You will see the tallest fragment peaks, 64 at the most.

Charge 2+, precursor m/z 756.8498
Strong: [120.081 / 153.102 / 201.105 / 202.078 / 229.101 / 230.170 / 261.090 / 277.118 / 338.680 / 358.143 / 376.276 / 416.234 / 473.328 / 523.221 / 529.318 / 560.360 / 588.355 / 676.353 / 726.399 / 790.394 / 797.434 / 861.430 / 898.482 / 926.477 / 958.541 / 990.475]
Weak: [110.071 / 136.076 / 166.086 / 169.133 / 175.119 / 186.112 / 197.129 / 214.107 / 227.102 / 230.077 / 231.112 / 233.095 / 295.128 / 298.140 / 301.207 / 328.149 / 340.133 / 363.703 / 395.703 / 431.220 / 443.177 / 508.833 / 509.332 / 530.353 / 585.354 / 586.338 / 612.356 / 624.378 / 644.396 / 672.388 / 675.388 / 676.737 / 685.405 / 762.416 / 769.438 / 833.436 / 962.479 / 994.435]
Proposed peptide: (+229.16)-ADLM(+15.99)NAEPMEF (very high, 99%)
Modified residues: a TMT 6/10/11-plex tag on the N-terminus and oxidation on M4; Elemental formula: C62[13C]4H102N13[15N]O22S2; Matched intensity: 43%; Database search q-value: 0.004; Measured neutral mass: 1511.685 Da; Termini: one end was not made by the enzyme; Order not shown by the fragments: P8-M9
Interpreted peaks: y1 = 166.086; y2 = 295.128; y4 = 523.221; b1 = 301.207; b2 = 416.234; b3 = 529.318; b4 = 676.353; b5 = 790.394; b6 = 861.430; b7 = 990.475; y2-18 = 277.118; b4-64 = 612.356; b5-64 = 726.399; b6-64 = 797.434; b7-64 = 926.477; a6 = 833.436; a7 = 962.479; int. AEP = 298.140; int. EPM-18 = 340.133; int. EPM = 358.143; F immonium = 120.081; tag ion = 230.170

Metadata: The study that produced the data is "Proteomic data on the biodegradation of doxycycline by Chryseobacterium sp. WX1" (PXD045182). Species of origin: Chryseobacterium sp. P567. Experimental condition: strain: WX1; material: cells; time: 24 h; medium: doxycycline degradation medium. The enzyme used for digestion was trypsin. Mass spectrometer: Orbitrap Exploris 480. Fragmentation method: HCD.